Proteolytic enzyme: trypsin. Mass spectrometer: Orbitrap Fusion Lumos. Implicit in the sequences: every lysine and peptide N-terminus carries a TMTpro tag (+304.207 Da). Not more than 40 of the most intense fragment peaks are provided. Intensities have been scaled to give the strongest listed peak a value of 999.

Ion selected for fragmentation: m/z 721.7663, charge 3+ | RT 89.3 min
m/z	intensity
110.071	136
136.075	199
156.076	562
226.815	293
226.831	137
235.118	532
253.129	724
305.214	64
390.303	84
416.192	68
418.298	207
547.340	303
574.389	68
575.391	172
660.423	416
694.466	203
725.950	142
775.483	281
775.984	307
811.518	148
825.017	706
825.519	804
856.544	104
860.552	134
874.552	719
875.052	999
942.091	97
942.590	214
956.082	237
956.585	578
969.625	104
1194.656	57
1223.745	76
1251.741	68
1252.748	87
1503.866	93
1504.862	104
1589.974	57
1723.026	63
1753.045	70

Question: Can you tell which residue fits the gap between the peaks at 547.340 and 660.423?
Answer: Measured gap 113.083 versus residue mass 113.084: a match to leucine or isoleucine (L/I).

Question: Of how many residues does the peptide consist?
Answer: Peptide length = 16 residues.

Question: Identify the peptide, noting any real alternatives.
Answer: IEIPVLPLRDVVVYPH
Confidence: 99%

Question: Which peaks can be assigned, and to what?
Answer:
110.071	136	immonium H
136.075	199	immonium Y
156.076	562	y_1
226.815	293	unknown
226.831	137	unknown
235.118	532	y_2-H2O
253.129	724	y_2
305.214	64	cleaved tag
390.303	84	a_1
416.192	68	y_3
418.298	207	b_1
547.340	303	b_2
574.389	68	unknown
575.391	172	unknown
660.423	416	b_3
694.466	203	unknown
725.950	142	b_10^2
775.483	281	b_11^2
775.984	307	b_11^2 13C
811.518	148	unknown
825.017	706	b_12^2
825.519	804	b_12^2 13C
856.544	104	b_5
860.552	134	unknown
874.552	719	b_13^2
875.052	999	b_13^2 13C
942.091	97	unknown
942.590	214	unknown
956.082	237	b_14^2
956.585	578	unknown
969.625	104	b_6
1194.656	57	y_10
1223.745	76	unknown
1251.741	68	unknown
1252.748	87	unknown
1503.866	93	y_13
1504.862	104	y_13 13C
1589.974	57	unknown
1723.026	63	unknown
1753.045	70	unknown

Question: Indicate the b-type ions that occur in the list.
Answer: b1, b2, b3, b5, b6, b10, b11, b12, b13 and b14.